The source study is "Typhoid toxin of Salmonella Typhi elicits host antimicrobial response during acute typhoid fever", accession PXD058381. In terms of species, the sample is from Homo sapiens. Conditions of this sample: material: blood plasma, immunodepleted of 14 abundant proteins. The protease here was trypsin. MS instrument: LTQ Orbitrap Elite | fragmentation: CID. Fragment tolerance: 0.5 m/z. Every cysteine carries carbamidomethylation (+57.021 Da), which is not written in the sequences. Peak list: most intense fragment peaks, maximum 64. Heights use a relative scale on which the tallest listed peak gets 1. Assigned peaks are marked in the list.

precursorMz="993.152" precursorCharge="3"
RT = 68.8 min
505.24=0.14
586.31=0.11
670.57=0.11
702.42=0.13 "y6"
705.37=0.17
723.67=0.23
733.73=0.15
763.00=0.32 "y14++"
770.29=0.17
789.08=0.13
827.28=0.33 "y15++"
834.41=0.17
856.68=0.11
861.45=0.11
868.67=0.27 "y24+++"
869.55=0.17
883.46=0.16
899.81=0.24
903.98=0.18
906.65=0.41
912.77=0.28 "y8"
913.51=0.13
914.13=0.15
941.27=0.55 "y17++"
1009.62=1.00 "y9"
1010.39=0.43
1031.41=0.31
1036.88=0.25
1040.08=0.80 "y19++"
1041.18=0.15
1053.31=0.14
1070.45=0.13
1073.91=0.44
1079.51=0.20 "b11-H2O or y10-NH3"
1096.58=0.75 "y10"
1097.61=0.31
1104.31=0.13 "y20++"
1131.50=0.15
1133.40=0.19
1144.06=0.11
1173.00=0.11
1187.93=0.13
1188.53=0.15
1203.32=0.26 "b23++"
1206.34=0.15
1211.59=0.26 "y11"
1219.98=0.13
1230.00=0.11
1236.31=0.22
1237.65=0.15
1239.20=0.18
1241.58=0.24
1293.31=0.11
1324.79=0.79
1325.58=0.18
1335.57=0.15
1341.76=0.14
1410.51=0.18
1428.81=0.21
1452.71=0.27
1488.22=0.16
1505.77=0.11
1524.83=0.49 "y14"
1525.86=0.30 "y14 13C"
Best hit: GMADQ(-nh3)DGLKPTIDKPSEDSPPLEMLGPR - 30%
Precursor neutral mass: 2976.434 Da